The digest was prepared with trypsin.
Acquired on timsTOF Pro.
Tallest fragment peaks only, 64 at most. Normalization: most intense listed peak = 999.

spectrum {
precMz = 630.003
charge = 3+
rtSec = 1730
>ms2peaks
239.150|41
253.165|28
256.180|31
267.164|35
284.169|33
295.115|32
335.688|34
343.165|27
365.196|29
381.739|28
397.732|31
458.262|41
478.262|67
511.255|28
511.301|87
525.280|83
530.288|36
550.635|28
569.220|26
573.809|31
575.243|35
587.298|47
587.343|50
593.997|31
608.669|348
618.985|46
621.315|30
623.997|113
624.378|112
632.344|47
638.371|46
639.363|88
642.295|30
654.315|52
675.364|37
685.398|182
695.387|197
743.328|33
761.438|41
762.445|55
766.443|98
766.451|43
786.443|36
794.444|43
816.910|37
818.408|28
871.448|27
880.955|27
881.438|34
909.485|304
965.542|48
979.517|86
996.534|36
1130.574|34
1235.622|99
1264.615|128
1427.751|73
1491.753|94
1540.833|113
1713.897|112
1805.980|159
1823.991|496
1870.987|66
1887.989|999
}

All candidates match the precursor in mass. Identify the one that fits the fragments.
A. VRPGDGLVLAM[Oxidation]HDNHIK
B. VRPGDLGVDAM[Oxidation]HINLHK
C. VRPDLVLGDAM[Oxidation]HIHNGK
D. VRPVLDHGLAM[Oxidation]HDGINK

VRPGDLGVDAM[Oxidation]HINLHK, labeled B. Series b and y, matched ions: 9 for A, 16 for B, 4 for C and 3 for D.

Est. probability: 0.99
Interpreted peaks: b2-NH3 239.150 | b2 256.180 | y2 284.169 | int GDLG 343.165 | int HIN 365.196 | b8++ 397.732 | y4 511.301 | b5 525.280 | precursor-CH4SO+++ 608.669 | precursor-H2O+++ 623.997 | y5 624.378 | b6 638.371 | b7 695.387 | y6 761.438 | b8 794.444 | y15++ 816.910 | b16++ 871.448 | b9 909.485 | y8 979.517 | b12 1264.615 | b14-CH4SO 1427.751 | b14 1491.753 | b15-CH4SO 1540.833 | precursor 1887.989